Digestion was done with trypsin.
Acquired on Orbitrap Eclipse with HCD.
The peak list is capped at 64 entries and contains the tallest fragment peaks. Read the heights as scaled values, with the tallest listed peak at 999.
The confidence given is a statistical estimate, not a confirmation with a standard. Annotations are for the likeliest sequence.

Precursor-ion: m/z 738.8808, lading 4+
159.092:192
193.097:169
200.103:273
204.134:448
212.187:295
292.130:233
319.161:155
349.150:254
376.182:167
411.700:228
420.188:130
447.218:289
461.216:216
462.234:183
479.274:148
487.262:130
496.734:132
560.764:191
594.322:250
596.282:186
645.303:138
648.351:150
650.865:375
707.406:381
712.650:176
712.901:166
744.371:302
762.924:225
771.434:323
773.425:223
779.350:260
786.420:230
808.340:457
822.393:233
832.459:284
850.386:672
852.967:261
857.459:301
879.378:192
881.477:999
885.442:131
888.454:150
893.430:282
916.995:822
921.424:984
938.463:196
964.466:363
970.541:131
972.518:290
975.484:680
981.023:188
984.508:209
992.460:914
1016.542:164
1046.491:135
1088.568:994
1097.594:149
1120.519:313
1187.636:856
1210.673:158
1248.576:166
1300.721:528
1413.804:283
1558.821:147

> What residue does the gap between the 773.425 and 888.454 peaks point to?
For a gap of 115.029, the match is aspartate (D), with residue mass 115.027.

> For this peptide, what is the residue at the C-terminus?
K = lysine.

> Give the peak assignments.
204.134 y2 +GK, 319.161 y3 +D, 773.425 y8, 888.454 y9 +D, 975.484 y10 +S, 1088.568 y11 +I, 1187.636 y12 +V, 594.322 y12^2, 1300.721 y13 +L, 650.865 y13^2, 1413.804 y14 +L, 707.406 y14^2, 771.434 y15^2 +Q, 852.967 y16^2 +Y, 881.477 y17^2 +G, 916.995 y18^2 +A, 981.023 y19^2 +Q, 1016.542 y20^2 +A, 779.350 b6, 850.386 b7 +A, 921.424 b8 +A, 461.216 b8^2, 992.460 b9 +A, 496.734 b9^2, 1120.519 b10 +Q, 560.764 b10^2, 596.282 b11^2 +A, 1248.576 b12 +G, 762.924 y15-NH3^2, 972.518 y19-NH3^2, 822.393 a7, 893.430 a8, 964.466 a9, 200.103 int(AQ), 292.130 int(YQ), 349.150 int(GYQ), 420.188 int(QAGY), 462.234 int(GYQL)

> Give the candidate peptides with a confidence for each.
#1 IC(+57.02)REGYAAAQAGYQLLVISDRGAGIDGK - 99%
Likely interfering peptide: KINC(+57.02)EVIGC(+57.02)STDSQFTHLAWINTPR (4+), giving 487.262 y4, 645.303 b5, 744.371 b6, 786.420 y6, 857.459 b7, 970.541 y8